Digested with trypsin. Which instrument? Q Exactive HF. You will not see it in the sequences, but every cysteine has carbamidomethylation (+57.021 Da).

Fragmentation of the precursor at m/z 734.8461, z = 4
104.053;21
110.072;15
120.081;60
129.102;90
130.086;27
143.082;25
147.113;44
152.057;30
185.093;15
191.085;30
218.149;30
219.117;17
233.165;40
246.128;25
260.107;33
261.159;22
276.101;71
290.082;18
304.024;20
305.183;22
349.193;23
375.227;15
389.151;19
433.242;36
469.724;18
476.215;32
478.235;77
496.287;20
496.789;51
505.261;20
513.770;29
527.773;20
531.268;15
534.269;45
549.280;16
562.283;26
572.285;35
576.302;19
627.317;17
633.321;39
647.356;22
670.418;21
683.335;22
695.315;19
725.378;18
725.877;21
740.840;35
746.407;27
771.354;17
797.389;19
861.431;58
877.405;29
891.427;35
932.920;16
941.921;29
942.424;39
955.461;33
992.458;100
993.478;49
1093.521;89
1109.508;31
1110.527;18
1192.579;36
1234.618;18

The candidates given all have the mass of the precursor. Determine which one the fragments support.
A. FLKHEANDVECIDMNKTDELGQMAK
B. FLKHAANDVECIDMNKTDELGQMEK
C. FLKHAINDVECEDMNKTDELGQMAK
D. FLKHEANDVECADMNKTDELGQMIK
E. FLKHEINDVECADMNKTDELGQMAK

Candidate A, FLKHEANDVECIDMNKTDELGQMAK.

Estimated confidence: 99%
Marked peaks:
ion	m/z
y1	147.113
y2	218.149
y3	349.193
y5	534.269
y6	647.356
y8	891.427
y9	992.458
y11	1234.618
y12(2+)	683.335
y13(2+)	740.840
y14(2+)	797.389
y15(2+)	877.405
y16(2+)	941.921
b2	261.159
b8	955.461
b8(2+)	478.235
b9(2+)	527.773
y1-H2O	129.102
y1-NH3	130.086
y16-H2O(2+)	932.920
b8-NH3(2+)	469.724
a2	233.165
internal VEC	389.151
imm. M	104.053
imm. H	110.072
imm. F	120.081
y16(2+) 13C	942.424